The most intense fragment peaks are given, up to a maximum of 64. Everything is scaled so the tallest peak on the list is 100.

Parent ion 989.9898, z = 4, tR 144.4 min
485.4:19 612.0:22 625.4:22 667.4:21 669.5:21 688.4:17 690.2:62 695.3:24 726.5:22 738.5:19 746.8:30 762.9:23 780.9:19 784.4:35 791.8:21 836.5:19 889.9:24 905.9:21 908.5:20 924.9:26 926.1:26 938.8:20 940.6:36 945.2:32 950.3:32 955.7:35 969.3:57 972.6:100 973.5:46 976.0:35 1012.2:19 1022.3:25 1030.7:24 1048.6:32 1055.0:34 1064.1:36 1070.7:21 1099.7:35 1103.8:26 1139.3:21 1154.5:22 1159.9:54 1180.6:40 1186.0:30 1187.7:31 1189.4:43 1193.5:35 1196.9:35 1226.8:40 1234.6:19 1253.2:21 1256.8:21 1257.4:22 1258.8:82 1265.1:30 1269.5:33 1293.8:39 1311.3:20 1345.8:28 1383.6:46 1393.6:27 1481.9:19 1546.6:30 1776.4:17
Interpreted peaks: no ion series assigned
Putative IDs: unassigned
Measured neutral mass: 3955.930 Da

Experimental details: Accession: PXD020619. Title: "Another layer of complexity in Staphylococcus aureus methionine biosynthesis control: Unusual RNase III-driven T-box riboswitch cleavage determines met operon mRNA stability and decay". The sample was taken from Staphylococcus aureus subsp. aureus str. Newman. The protein sample was treated with trypsin for digestion. Ion dissociation was performed by CID. Expect fragment mass errors of up to 0.5 m/z.